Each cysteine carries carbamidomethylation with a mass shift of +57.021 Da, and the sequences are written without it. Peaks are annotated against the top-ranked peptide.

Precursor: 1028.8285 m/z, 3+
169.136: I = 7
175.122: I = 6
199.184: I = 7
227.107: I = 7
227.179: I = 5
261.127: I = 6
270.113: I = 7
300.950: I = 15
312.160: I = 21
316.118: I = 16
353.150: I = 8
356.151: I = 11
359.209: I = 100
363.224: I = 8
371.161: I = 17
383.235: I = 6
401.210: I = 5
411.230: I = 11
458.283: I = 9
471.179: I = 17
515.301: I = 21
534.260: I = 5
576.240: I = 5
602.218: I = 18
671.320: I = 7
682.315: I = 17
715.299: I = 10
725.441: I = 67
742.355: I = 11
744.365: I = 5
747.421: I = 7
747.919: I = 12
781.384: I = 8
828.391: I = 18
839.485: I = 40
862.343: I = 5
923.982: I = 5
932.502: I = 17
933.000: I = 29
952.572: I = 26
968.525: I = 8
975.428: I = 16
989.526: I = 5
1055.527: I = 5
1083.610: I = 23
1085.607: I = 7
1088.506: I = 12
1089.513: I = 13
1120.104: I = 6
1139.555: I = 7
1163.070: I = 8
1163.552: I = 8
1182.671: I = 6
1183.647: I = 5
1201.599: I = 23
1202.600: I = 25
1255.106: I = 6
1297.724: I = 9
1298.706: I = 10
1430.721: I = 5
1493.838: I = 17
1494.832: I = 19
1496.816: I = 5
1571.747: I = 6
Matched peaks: b3 at 316.118, y5 at 534.260, b5 at 576.240, y6 at 671.320, y7 at 742.355, y14++ at 781.384, y9 at 968.525, y21++ at 1163.070, y23++ at 1255.106, y13 at 1430.721
Candidate: AEDIM[+15.9949]ALDMTELSSMADYILIAHGNSEK
Posterior probability: 85%
Modified residues: oxidation on M5; Monoisotopic mass: 3083.4137 Da; Intensity explained: 9%; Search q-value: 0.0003; Organism: Brochothrix thermosphacta; Precursor neutral mass: 3083.464 Da; Order not shown by the fragments: A1-D3, I4-M5, A6-L7, D8-S14, A16-I19, G24-K28

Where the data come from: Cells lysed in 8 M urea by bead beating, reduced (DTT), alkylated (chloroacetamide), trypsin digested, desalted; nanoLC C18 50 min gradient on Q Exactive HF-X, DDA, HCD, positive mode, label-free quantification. Sample conditions: material: bacterial cells; medium: meat simulation medium; time: exponential growth phase. The peptides come from proteins digested with trypsin. Peptides were fragmented with HCD and the spectra were recorded on Q Exactive HF-X.